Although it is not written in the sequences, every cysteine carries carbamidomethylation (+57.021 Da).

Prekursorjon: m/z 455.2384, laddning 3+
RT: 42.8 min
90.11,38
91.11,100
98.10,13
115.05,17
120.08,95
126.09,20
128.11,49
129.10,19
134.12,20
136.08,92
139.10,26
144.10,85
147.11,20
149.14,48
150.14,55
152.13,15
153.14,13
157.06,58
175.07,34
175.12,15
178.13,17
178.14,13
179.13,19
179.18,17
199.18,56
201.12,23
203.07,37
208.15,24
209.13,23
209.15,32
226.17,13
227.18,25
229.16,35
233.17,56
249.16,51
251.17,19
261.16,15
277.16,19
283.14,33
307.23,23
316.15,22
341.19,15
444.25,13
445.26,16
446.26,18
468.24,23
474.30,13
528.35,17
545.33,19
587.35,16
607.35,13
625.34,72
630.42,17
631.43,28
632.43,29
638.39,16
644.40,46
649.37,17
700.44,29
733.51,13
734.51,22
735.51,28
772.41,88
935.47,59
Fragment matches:
| m/z | ion |
|---|---|
| 147.11 | y1 |
| 341.19 | y3 |
| 625.34 | y6 |
| 772.41 | y7 |
| 935.47 | y8 |
| 468.24 | y8++ |
| 203.07 | b2 |
| 316.15 | b3 |
| 129.10 | y1-H2O |
| 175.07 | a2 |
| 120.08 | Imm-F |
| 136.08 | Imm-Y |
Leading candidate: SDIIYFGNLGHK
Confidence in the match: 99%
Next best: none
Elemental formula: C63H94N16O18
Calculated mass: 1362.6932 Da
Explained intensity: 28%
Order not fixed by the main ion series: S1-D2, G7-L9, G10-H11

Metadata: Conditions of this sample: organism: mouse cecal microbiota; treatment: 100% U-13C glucose labelling; medium: deoxygenated M9 medium with 0.3 g/L sodium thioglycolate; setting: anaerobic incubation. The digestion used trypsin. Measured on Orbitrap Fusion Lumos (HCD).